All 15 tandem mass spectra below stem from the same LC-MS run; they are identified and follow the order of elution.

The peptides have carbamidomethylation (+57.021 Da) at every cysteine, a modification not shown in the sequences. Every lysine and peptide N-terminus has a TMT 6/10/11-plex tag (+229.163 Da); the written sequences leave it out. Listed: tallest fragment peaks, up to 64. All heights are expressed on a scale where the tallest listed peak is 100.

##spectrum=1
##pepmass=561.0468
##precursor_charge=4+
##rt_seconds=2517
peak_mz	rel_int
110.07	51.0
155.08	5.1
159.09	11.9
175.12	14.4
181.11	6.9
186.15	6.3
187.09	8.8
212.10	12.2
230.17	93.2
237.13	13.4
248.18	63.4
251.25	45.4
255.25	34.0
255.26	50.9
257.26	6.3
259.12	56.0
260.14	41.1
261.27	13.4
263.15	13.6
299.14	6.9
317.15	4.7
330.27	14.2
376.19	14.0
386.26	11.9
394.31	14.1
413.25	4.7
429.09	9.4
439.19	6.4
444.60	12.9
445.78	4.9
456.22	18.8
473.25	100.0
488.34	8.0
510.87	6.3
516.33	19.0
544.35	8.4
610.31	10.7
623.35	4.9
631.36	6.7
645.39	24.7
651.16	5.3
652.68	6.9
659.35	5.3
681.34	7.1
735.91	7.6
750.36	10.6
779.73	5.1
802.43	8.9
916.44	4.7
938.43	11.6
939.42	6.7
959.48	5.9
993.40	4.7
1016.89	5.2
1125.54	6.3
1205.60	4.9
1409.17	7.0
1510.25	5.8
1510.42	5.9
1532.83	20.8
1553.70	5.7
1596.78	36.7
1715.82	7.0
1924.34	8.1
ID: TWKPGSSTPCAHPNSR (high)
Fragment annotation:
ion	m/z
y1	175.12
y3	376.19
y4	473.25
y4++	237.13
y5	610.31
y6	681.34
y8	938.43
y4-NH3	456.22
int PNS	299.14
imm(H)	110.07
imm(W)	159.09
tag ion	230.17

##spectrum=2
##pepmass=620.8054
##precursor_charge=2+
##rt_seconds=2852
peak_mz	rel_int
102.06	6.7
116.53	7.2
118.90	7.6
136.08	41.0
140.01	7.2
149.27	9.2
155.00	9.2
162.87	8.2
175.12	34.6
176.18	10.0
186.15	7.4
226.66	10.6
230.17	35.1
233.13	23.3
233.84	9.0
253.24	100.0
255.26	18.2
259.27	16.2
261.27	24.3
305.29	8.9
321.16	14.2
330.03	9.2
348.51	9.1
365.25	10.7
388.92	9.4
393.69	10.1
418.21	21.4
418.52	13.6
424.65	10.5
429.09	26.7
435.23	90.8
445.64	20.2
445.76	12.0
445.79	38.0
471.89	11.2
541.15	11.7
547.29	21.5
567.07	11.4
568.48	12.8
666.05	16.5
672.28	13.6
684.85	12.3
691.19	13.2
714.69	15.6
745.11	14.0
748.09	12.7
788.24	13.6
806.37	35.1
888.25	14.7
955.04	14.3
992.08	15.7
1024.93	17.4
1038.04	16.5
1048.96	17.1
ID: TTDSGDPYR (high)
Fragment annotation:
ion	m/z
y1	175.12
y3	435.23
b3	547.29
b6	806.37
y2-NH3	321.16
y3-NH3	418.21
imm(Y)	136.08
tag ion	230.17

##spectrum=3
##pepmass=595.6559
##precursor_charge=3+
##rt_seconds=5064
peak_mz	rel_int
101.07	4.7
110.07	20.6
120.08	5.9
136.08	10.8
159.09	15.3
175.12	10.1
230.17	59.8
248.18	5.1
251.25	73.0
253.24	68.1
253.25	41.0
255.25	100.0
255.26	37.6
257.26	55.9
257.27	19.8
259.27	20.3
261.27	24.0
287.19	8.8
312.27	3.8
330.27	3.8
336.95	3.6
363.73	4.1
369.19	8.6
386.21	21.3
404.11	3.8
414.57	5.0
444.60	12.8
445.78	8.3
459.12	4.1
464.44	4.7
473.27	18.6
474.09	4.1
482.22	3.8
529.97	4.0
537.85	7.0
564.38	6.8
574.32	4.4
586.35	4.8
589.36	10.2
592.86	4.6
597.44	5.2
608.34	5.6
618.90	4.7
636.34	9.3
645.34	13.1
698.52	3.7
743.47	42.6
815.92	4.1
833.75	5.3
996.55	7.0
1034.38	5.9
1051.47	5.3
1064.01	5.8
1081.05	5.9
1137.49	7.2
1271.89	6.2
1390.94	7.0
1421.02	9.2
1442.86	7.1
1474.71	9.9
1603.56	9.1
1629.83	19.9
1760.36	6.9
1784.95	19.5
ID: GWYQYDKPGGR (very high)
Fragment annotation:
ion	m/z
y1	175.12
y4	386.21
y5	743.47
b1	287.19
b2	473.27
b3	636.34
y4-NH3	369.19
y5-NH3++	363.73
a3	608.34
precursor	1784.95
imm(Q)	101.07
imm(Y)	136.08
imm(W)	159.09
tag ion	230.17

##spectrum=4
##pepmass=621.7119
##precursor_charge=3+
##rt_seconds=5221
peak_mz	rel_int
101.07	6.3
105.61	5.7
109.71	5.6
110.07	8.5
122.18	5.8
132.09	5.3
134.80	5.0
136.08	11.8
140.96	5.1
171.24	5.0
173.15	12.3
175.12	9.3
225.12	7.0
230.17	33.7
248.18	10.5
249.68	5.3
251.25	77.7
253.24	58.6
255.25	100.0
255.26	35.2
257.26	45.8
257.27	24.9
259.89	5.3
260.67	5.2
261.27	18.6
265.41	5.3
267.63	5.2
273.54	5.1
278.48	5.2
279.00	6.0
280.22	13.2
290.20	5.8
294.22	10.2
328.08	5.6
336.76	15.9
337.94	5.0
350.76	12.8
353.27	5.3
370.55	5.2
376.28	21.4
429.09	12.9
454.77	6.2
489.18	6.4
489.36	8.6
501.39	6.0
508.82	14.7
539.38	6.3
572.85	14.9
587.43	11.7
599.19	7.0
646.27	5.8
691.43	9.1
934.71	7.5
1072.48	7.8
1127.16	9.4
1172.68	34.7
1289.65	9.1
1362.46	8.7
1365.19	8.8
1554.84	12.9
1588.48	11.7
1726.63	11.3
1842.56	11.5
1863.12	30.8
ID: KLPSCQAMIK (high)
Fragment annotation:
ion	m/z
y1	376.28
y2	489.36
y4	691.43
b1	587.43
b1++	294.22
b2++	350.76
b6	1172.68
precursor	1863.12
imm(Q)	101.07
tag ion	230.17

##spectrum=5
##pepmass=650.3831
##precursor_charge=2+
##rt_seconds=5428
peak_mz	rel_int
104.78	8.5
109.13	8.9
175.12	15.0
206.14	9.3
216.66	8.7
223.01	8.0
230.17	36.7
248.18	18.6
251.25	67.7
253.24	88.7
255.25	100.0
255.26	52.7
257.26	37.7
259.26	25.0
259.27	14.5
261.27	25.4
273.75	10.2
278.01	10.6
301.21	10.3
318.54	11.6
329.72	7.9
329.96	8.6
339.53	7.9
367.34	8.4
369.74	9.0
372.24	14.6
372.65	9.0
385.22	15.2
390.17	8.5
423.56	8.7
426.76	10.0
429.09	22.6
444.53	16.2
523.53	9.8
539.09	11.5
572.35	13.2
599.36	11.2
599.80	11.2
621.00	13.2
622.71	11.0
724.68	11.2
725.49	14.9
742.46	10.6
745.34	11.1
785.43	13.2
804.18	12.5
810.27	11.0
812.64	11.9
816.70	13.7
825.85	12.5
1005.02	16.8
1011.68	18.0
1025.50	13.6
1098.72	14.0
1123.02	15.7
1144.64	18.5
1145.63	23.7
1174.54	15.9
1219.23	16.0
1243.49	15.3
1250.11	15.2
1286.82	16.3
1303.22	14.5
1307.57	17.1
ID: AAINEGINLR (high)
Fragment annotation:
ion	m/z
y1	175.12
y5	572.35
b1	301.21
b2	372.24
b4	599.36
b6	785.43
y3-NH3	385.22
tag ion	230.17

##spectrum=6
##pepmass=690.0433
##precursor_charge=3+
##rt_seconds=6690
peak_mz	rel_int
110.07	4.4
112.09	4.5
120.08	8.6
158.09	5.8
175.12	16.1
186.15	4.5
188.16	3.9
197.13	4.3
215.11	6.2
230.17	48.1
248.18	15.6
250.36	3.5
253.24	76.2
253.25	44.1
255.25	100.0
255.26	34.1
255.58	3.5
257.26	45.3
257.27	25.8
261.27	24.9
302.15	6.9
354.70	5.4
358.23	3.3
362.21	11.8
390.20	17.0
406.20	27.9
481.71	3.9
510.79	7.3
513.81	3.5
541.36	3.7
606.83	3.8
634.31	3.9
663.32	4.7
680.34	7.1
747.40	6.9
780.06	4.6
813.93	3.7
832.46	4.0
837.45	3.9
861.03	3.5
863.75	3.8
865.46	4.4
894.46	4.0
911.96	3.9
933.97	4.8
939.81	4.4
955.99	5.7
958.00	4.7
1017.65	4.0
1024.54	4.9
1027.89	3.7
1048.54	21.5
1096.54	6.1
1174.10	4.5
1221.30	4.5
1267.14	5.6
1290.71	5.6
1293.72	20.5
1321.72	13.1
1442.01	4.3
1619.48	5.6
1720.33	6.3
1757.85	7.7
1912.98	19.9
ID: CICKPGFLLDSSGR (very high)
Fragment annotation:
ion	m/z
y1	175.12
y4	406.20
y6	634.31
y7	747.40
y8	894.46
y10	1048.54
b1	390.20
b3	663.32
b4++	510.79
b7	1321.72
y1-NH3	158.09
y2-NH3	215.11
y3-NH3	302.15
a1	362.21
a7	1293.72
imm(R-NH3)	112.09
imm(F)	120.08
tag ion	230.17

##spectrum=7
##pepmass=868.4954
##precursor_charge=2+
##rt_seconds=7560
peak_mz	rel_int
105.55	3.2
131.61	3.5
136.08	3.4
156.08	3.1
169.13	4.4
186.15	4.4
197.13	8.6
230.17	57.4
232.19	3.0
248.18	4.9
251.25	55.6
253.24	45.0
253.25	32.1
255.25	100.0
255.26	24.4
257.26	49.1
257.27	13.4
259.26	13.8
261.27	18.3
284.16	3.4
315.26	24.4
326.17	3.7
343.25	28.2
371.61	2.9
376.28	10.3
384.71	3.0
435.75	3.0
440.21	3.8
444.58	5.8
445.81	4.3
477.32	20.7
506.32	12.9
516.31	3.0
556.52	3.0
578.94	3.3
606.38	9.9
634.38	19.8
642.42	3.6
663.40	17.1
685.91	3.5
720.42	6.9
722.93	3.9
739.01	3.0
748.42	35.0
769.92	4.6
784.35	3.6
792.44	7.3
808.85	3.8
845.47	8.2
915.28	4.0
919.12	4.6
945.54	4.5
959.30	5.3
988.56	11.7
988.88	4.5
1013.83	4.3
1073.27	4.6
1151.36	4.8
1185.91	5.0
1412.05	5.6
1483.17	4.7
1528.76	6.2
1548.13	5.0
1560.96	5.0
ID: LYQNPVEWTK (very high)
Fragment annotation:
ion	m/z
y1	376.28
y2	477.32
y3	663.40
y4	792.44
y6	988.56
b1	343.25
b2	506.32
b3	634.38
b4	748.42
b5	845.47
a1	315.26
a3	606.38
int PVE	326.17
int NPVE	440.21
imm(Y)	136.08
tag ion	230.17

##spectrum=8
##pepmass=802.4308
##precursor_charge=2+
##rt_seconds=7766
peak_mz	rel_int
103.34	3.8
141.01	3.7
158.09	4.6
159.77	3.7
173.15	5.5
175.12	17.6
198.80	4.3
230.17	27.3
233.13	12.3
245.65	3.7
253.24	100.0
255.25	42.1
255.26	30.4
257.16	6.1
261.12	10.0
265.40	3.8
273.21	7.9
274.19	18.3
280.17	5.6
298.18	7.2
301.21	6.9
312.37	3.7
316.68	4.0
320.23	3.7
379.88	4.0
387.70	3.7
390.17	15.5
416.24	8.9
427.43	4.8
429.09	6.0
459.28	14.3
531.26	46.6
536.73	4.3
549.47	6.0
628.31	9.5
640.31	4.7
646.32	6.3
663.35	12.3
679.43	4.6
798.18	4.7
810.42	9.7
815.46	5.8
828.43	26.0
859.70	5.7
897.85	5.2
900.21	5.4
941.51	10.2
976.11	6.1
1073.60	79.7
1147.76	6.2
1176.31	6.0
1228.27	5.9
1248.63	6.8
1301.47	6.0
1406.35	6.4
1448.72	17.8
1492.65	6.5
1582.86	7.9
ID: ADDPLSLPYEVR (very high)
Fragment annotation:
ion	m/z
y1	175.12
y2	274.19
y5	663.35
y9	1073.60
b1	301.21
b2	416.24
b3	531.26
b4	628.31
b6	828.43
b7	941.51
y1-NH3	158.09
y2-NH3	257.16
y5-NH3	646.32
b6-H2O	810.42
a1	273.21
int PLS-H2O	280.17
int PLS	298.18
int PYE	390.17
tag ion	230.17

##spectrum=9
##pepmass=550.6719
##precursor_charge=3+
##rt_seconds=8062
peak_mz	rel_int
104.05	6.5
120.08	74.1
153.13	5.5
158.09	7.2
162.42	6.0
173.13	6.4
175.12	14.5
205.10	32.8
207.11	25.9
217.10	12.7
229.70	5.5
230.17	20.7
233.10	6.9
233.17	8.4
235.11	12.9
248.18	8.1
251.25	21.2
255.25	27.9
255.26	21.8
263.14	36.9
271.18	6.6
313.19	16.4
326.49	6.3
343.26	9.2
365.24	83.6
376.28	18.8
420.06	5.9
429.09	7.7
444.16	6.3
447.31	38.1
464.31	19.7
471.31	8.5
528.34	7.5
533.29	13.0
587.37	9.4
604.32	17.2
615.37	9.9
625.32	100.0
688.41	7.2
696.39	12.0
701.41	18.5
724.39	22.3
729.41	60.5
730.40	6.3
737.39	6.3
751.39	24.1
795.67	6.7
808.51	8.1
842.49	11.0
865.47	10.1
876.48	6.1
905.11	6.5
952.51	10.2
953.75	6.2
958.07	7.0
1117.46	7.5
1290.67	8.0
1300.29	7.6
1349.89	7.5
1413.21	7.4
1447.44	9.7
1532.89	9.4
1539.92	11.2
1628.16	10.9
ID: LQGSNIFTIAK (very high)
Fragment annotation:
ion	m/z
y1	376.28
y2	447.31
y5	808.51
b1	343.26
b2	471.31
b3	528.34
b4	615.37
b5	729.41
b6	842.49
a4	587.37
a5	701.41
imm(F)	120.08
tag ion	230.17

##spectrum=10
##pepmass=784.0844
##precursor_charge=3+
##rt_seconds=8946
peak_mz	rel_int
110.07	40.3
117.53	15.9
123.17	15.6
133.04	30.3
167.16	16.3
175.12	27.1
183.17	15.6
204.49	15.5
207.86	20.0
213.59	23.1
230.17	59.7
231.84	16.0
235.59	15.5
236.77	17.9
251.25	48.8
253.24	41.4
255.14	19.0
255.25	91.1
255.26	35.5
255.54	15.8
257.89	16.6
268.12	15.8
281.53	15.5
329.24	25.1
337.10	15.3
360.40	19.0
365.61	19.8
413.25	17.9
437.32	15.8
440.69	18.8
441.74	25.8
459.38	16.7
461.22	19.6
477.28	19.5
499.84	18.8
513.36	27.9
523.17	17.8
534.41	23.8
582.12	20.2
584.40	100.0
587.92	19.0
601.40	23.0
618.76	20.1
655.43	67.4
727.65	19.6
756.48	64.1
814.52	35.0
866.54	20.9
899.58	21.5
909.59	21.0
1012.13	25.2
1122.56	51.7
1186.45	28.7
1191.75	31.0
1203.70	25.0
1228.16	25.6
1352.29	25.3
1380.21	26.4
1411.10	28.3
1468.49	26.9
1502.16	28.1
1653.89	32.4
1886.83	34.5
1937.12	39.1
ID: VIAAATQCALSTSQLVACTR (high)
Fragment annotation:
ion	m/z
y1	175.12
y10	1122.56
b1	329.24
b3	513.36
b4	584.40
b5	655.43
b6	756.48
b7-H2O	866.54
imm(C(cam))	133.04
tag ion	230.17

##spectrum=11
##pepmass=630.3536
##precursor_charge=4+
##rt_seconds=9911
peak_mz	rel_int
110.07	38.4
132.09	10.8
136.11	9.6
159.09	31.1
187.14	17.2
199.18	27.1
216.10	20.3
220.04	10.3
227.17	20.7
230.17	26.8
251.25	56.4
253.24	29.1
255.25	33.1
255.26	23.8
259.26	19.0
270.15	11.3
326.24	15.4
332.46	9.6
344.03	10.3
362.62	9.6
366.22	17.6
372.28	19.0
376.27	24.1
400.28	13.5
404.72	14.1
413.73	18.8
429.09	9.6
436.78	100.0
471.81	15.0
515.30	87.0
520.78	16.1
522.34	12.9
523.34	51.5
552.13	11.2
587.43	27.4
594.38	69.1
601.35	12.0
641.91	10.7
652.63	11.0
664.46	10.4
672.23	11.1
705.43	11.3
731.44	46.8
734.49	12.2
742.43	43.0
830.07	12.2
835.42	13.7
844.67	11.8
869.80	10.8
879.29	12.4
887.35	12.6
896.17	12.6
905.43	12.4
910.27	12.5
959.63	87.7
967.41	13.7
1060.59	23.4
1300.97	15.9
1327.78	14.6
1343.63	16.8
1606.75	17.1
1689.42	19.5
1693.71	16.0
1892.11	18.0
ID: GIDNLTNTLSSLSELHAFK (high)
Fragment annotation:
ion	m/z
y1	376.27
y2	523.34
y3	594.38
y4	731.44
y4++	366.22
b2	400.28
b3	515.30
b5	742.43
a2	372.28
imm(H)	110.07
tag ion	230.17

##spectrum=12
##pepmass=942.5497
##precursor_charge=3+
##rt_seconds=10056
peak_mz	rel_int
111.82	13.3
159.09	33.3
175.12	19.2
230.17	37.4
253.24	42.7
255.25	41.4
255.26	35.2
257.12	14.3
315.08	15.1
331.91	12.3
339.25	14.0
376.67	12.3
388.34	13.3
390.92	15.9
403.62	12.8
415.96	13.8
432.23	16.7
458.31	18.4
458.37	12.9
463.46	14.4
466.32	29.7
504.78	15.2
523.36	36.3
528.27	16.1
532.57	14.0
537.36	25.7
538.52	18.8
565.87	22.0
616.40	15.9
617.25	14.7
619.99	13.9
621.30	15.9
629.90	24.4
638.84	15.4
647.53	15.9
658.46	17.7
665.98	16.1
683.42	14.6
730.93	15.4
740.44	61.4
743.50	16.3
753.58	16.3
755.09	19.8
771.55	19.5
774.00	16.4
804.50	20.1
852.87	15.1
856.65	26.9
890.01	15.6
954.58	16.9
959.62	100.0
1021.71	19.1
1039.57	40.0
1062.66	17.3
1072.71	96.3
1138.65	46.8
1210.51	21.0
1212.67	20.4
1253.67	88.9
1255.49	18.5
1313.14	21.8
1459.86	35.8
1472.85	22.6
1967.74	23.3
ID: KAITSLWSNIDVGEIGPQALVR (very high)
Fragment annotation:
ion	m/z
y1	175.12
y4	458.31
y6	683.42
y7	740.44
y10	1039.57
y11	1138.65
y12	1253.67
b2	658.46
b3	771.55
b5	959.62
b6	1072.71
b7++	629.90
b9	1459.86
imm(W)	159.09
tag ion	230.17

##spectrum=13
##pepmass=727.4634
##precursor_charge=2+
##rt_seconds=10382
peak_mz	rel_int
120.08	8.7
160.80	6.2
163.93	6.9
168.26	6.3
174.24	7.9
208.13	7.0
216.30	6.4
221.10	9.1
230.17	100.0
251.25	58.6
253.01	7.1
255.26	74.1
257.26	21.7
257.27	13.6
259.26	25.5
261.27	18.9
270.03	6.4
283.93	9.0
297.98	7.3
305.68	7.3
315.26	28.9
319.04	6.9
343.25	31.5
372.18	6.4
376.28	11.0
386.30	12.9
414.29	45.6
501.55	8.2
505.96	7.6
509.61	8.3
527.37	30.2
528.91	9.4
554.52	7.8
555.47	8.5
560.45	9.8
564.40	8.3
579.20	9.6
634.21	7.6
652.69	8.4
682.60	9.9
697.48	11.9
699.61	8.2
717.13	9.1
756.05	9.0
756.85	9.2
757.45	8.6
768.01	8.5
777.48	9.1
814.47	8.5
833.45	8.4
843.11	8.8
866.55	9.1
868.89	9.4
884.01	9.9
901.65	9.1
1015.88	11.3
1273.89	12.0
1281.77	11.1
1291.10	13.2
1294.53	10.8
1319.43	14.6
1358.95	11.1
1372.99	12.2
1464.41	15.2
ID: IALLGFSFK (very high)
Fragment annotation:
ion	m/z
y1	376.28
y4	757.45
y5	814.47
b1	343.25
b2	414.29
b3	527.37
b5	697.48
a1	315.26
a2	386.30
imm(F)	120.08
tag ion	230.17

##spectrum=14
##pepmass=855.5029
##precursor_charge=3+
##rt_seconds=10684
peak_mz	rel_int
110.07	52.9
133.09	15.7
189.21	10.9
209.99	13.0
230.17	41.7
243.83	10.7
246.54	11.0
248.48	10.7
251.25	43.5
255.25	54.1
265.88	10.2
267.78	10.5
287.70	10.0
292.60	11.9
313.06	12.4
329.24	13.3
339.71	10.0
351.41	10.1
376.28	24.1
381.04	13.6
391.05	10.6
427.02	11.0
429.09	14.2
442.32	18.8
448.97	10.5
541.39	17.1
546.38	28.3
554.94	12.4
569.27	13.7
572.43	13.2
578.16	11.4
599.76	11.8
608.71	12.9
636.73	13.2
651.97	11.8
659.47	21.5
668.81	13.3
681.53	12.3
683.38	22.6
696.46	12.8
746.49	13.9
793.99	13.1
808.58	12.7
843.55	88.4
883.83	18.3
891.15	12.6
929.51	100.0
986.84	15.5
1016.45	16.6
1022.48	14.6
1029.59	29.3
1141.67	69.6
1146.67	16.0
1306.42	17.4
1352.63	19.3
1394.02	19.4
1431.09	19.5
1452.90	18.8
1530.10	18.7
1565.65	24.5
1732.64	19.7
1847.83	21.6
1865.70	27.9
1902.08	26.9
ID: VLVSADDVLHSWAVPSLGIK (very high)
Fragment annotation:
ion	m/z
y1	376.28
y3	546.38
y4	659.47
y5	746.49
y6	843.55
b1	329.24
b2	442.32
b3	541.39
b7	929.51
b9	1141.67
b11++	683.38
imm(H)	110.07
tag ion	230.17

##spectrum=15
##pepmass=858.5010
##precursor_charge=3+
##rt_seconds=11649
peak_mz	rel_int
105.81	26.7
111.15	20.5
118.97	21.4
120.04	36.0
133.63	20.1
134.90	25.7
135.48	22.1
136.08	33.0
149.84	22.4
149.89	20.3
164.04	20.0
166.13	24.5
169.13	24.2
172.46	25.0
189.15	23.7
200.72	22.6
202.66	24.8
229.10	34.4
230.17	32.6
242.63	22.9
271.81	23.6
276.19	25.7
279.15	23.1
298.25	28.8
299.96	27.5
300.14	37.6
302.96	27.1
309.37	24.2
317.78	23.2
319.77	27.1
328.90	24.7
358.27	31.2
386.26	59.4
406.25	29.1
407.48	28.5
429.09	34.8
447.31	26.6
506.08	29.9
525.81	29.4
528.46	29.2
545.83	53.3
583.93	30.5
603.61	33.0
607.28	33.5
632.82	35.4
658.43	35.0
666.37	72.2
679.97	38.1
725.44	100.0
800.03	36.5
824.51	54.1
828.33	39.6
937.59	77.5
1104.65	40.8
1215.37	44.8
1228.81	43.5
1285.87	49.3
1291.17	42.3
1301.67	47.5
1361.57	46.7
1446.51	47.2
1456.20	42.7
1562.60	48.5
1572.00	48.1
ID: GVPIEVIPMAYVPVSMTIAK (high)
Fragment annotation:
ion	m/z
y2	447.31
b2	386.26
b5	725.44
b6	824.51
b7	937.59
a2	358.27
imm(Y)	136.08
tag ion	230.17

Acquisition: This one is from Cyprinodon variegatus. The study asks how the synthetic estrogen ethinyl estradiol changes the liver proteome of adult male sheepshead minnow. Fish were exposed to 100 ng/L ethinyl estradiol or a DMSO solvent control for 7 days. Five pools per treatment, each of three fish, were labelled in one TMT10-plex set and split into 8 fractions. Recorded for this sample: run type: fraction series; material: liver; sex: male; TMT mix: 5 ethinyl estradiol 100 ng/L pools and 5 solvent control (DMSO) pools; time: 7 days exposure. Proteins were digested with trypsin. Recorded on LTQ Orbitrap Elite.